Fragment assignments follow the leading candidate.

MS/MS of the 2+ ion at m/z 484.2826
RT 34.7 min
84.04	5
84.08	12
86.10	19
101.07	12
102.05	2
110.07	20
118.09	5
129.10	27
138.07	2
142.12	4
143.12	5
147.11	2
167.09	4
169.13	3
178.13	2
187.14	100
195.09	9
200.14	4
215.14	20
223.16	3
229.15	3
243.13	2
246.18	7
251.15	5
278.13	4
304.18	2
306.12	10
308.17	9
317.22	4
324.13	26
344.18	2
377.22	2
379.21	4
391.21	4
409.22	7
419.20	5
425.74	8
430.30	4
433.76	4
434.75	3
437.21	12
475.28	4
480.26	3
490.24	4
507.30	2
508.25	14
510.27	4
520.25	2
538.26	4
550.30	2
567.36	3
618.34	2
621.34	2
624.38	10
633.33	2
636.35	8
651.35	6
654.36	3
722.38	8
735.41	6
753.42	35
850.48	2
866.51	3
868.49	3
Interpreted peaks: y1+ +V at 118.09, y2+ +K at 246.18, y3+ +A at 317.22, y4+ +L at 430.30, y5+ +H at 567.36, y6+ +G at 624.38, y7+ +E at 753.42, y7++ at 377.22, y8+ +L at 866.51, y8++ at 433.76, b2+ +TL at 215.14, b3+ +E at 344.18, b5+ +GH at 538.26, b6+ +L at 651.35, b7+ +A at 722.38, b8+ +K at 850.48, b8++ at 425.74, y2-NH3+ at 229.15, y7-H2O+ at 735.41, b5-H2O+ at 520.25, b6-H2O+ at 633.33, a2+ at 187.14, a5+ at 510.27, parent-H2O++ at 475.28, int. GH-CO at 167.09, int. GH at 195.09, int. AK at 200.14, int. HL-CO at 223.16, int. LE at 243.13, int. HL at 251.15, int. EGH-H2O at 306.12, int. GHL at 308.17, int. EGH at 324.13, int. GHLA at 379.21, int. LEGH at 437.21, imm E-H2O at 84.04, imm K-NH3 at 84.08, imm L/I at 86.10, imm E at 102.05, imm H at 110.07
Best candidate: TLEGHLAKV [near certain, 99%]
Modified residues: none | Chemical formula: C43H74N12O13 | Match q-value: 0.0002 | Taxon: Homo sapiens

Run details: Organism(s): Homo sapiens. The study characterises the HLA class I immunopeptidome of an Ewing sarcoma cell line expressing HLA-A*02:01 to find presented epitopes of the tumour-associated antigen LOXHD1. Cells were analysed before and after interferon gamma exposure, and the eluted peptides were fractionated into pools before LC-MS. Recorded for this sample: run type: fraction series; strain: SK-N-MC expressing HLA-A*02:01; material: cells; health: Ewing sarcoma; treatment: interferon gamma; dose: 100 IU/mL; time: 24 h; extract: HLA class I peptides (bb7.2 immunoprecipitation); fraction: 5. No protease digestion was performed before the peptides were measured. Instrument = Orbitrap Fusion; fragmentation = HCD.